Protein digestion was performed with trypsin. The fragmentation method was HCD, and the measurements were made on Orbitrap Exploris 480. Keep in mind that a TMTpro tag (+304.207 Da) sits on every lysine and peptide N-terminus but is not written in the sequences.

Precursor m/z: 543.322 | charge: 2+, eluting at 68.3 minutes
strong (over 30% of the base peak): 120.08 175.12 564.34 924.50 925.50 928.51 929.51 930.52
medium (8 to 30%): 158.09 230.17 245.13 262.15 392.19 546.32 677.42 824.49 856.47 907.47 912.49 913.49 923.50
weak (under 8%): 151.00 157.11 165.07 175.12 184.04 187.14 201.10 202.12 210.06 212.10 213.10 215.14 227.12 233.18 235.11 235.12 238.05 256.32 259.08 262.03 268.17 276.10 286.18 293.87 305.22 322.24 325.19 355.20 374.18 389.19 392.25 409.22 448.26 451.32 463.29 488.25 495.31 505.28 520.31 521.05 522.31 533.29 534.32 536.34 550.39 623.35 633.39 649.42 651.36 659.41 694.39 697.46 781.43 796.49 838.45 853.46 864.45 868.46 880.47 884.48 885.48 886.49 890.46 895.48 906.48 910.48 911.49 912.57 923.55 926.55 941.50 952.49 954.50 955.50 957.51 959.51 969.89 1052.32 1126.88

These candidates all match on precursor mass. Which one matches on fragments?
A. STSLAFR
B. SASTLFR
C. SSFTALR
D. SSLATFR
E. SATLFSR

The answer is E, SATLFSR. Totals of matched b and y ions: 3 for A, 6 for B, 3 for C, 3 for D and 11 for E.

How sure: confident, 99%
Annotated peaks: 175.12 y1 | 120.08 immonium F | 564.34 b3 | 677.42 b4 | 158.09 y1-17 | 245.13 y2-17 | 392.19 y3-17 | 546.32 b3-18 | 824.49 b5 | 262.15 y2 | 659.41 b4-18 | 649.42 a4 | 305.22 tag ion | 409.22 y3 | 522.31 y4 | 623.35 y5 | 392.25 b1 | 463.29 b2 | 694.39 y6 | 534.32 p-18^2+ | 268.17 int. ATL-18 | 796.49 a5 | 536.34 a3 | 157.11 y1-18 | 505.28 y4-17 | 286.18 int. ATL